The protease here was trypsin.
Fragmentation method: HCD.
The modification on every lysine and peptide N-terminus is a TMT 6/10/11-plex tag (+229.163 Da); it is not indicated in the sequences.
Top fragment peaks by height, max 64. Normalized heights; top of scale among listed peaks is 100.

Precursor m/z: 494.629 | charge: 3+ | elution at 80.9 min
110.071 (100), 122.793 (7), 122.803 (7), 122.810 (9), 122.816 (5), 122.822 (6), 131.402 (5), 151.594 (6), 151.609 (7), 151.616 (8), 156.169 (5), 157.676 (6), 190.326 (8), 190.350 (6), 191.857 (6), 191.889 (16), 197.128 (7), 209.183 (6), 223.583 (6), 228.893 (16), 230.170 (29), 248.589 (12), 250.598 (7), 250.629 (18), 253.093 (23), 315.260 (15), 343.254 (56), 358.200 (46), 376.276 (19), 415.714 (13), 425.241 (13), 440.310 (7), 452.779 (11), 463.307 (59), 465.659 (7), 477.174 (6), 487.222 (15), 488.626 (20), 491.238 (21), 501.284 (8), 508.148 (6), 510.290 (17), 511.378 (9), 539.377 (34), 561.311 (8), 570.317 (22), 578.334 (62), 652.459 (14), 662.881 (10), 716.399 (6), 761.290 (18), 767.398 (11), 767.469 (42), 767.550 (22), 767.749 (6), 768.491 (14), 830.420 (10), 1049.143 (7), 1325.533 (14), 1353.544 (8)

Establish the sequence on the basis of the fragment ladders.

The precursor is at m/z 494.629, its charge is 3+, and its neutral mass is 1480.865 Da.

y series | from C-terminus | start H2O + H+ (19.018):
y1 376.276: +357.258 = K(+229.16)
y2 463.307: +87.031 = S
y3 578.334: +115.027 = D
y5 830.420: +252.086 = a gap, perhaps D + H
Mass difference, last y ion to MH+: 651.45 = an unassigned stretch

b series, reading in from the N-terminus, initial value a proton (1.007):
b1 343.254: +342.247 = L/I with the terminal +229.16
b2 440.310: +97.056 = P
b3 539.377: +99.067 = V
b4 652.459: +113.082 = L/I

Together the steps give LPVL[252.086 Da]DSK, with each open stretch written as its mass. L stands for leucine or isoleucine, which have the same mass.

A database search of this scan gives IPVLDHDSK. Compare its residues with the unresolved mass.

- DH: calculated 252.086, observed 252.086
Peptide mass: 1480.866 Da (calculated).

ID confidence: 0.99
Labelled peaks: 110.071 imm H | 197.128 internal-PV | 230.170 intact tag | 253.093 internal-DH | 315.260 a1 | 343.254 b1 | 358.200 y4 2+ | 376.276 y1 | 415.714 y5 2+ | 425.241 internal-PVLD | 440.310 b2 | 452.779 b6 2+ | 463.307 y2 | 488.626 precursor-H2O 3+ | 501.284 b7-H2O 2+ | 510.290 b7 2+ | 511.378 a3 | 539.377 b3 | 561.311 y3-NH3 | 570.317 y8 2+ | 578.334 y3 | 652.459 b4 | 830.420 y5